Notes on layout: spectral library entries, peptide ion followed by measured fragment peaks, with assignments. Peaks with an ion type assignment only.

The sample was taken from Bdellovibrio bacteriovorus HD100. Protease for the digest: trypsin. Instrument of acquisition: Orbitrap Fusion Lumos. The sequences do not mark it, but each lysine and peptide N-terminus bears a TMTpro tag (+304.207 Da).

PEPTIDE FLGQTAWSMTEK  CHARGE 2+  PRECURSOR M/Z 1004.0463
305.215, 270 whole tag
451.318, 572 y1+
452.283, 999 b1+
565.367, 529 b2+
622.387, 223 b3+
681.409, 351 y3+
812.456, 251 y4+
851.494, 365 b5+
899.482, 548 y5+
904.514, 225 b6-H2O+
922.532, 396 b6+
1085.560, 410 y6+
1326.681, 225 b9+
How sure: 0.99

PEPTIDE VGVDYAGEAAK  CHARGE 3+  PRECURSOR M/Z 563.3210
136.075, 471 imm Y
258.108, 70 int(AGE)
305.214, 198 whole tag
404.281, 69 b1+
451.318, 744 y1+
461.304, 204 b2+
522.357, 513 y2+
560.373, 136 b3+
593.391, 249 y3+
675.398, 999 b4+
779.452, 105 y5+
838.460, 345 b5+
909.500, 83 b6+
How sure: 0.99